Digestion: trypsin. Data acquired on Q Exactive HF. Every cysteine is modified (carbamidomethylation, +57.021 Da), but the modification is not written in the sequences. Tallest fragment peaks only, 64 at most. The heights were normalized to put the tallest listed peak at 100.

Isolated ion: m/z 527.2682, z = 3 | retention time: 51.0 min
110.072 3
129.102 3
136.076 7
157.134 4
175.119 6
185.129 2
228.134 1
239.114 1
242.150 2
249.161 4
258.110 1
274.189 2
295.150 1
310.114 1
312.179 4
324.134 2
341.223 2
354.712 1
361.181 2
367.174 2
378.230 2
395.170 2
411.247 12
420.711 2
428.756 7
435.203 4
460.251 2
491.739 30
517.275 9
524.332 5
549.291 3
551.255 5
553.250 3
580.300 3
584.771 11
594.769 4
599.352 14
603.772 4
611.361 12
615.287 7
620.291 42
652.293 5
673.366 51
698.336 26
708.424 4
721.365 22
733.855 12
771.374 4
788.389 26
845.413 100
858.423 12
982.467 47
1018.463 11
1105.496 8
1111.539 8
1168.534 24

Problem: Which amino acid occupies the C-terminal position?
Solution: That is arginine (R).

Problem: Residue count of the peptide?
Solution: Residue count: 17.

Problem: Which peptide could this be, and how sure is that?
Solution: LAGVAGEHGN[Deamidated]GVGVGER 99%

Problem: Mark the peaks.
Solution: immonium H at 110.072, a2 at 157.134, y1 at 175.119, b2 at 185.129, int(AGV) at 228.134, b3 at 242.150, int(AGE) at 258.110, int(HGN[Deamidated]) at 310.114, b4 at 341.223, y3 at 361.181, int(AGEH) at 395.170, y4 at 460.251, y10++ at 491.739, y5 at 517.275, y12++ at 584.771, y13++ at 620.291, y7 at 673.366, y15++ at 698.336, y16++ at 733.855, y8 at 788.389, y9 at 845.413, y10 at 982.467, y12 at 1168.534

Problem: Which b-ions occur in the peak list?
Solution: b2, b3 and b4.

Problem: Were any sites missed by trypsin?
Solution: None were missed.

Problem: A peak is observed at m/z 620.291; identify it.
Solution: The ion at m/z 620.291 is y13++, corresponding to the last 13 residues (AGEHGNGVGVGER), charge 2+.